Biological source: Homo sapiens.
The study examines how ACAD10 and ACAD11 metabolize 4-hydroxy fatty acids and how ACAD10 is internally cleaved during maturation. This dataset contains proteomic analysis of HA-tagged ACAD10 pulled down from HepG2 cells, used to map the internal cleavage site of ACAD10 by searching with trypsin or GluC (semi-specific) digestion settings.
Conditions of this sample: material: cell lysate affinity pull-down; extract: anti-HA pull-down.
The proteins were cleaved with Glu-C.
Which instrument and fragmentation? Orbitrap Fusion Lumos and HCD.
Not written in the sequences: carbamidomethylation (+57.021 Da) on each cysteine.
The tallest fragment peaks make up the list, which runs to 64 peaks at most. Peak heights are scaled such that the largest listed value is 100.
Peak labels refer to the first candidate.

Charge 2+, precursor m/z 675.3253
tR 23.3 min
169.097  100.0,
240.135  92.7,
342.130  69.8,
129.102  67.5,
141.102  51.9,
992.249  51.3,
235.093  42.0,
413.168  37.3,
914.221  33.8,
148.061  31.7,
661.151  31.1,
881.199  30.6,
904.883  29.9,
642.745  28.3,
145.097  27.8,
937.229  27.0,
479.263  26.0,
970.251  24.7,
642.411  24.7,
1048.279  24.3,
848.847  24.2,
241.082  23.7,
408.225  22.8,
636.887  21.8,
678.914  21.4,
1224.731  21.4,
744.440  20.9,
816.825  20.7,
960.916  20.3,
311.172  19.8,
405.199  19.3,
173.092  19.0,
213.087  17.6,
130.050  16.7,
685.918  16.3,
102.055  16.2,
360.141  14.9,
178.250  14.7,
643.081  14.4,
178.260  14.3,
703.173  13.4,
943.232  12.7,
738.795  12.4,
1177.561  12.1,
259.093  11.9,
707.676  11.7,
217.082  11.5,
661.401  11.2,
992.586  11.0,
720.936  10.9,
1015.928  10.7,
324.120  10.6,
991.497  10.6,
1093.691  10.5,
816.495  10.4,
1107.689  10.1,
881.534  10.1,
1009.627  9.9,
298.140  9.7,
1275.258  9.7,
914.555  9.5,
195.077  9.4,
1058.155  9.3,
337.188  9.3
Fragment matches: 148.061 [y1]; 405.199 [y3]; 991.497 [y9]; 1177.561 [y11]; 173.092 [b2]; 130.050 [y1-H2O]; 259.093 [y2-H2O]; 145.097 [a2]; 102.055 [imm. E]
Top hit: TAGEGSESIIKEE
Assignment confidence: high
Molecular formula: C55H92N14O25
Theoretical neutral mass: 1348.6358 Da
Bonds covered: 4 of 12
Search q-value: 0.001
Organism: Homo sapiens